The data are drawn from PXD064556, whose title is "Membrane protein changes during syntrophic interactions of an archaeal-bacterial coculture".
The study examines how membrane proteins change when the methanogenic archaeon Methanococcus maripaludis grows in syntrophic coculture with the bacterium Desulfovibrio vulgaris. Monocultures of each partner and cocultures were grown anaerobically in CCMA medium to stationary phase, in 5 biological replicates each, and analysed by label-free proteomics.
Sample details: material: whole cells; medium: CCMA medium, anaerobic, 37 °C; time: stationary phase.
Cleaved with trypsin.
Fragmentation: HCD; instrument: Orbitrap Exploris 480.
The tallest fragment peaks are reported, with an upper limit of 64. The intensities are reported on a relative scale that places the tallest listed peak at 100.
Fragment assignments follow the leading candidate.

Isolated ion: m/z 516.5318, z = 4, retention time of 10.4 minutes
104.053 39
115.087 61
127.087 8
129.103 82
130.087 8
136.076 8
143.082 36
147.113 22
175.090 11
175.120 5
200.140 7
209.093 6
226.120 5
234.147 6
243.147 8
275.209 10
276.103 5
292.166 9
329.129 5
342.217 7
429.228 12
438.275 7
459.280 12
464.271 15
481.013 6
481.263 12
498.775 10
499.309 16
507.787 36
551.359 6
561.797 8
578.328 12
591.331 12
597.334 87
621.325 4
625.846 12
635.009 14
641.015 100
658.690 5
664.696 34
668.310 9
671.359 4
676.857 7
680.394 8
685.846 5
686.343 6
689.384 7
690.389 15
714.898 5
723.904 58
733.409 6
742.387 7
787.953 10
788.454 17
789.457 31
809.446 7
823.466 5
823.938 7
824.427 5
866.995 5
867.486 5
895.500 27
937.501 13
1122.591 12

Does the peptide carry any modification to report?
No reportable modification.

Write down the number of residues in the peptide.
Number of residues: 20.

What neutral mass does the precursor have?
Neutral mass = 4 × (m/z − 1.00728) = 2062.098 Da.

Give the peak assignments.
147.113 y1 +K
275.209 y2 +K
438.275 y3 +Y
551.359 y4 +L
680.394 y5 +E
809.446 y6 +E
937.501 y8 +GA
1122.591 y10 +GQ
561.797 y10++
625.846 y11++ +K
723.904 y13++ +PV
787.953 y14++ +K
823.466 y15++ +A
866.995 y16++ +S
578.328 y16+++
895.500 y17++ +G
597.334 y17+++
641.015 y18+++ +M
481.013 y18++++
664.696 y19+++ +A
498.775 y19++++
143.082 b2 +AA
129.103 y1-H2O
130.087 y1-NH3
714.898 y13-H2O++
115.087 a2
200.140 internal-AK
276.103 internal-MGS
292.166 internal-YK
104.053 imm. M
136.076 imm. Y
481.263 y18++++ isotope
788.454 y14++ isotope

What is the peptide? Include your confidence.
#1 AAMGSAKPVKGQGAEELYKK: 0.99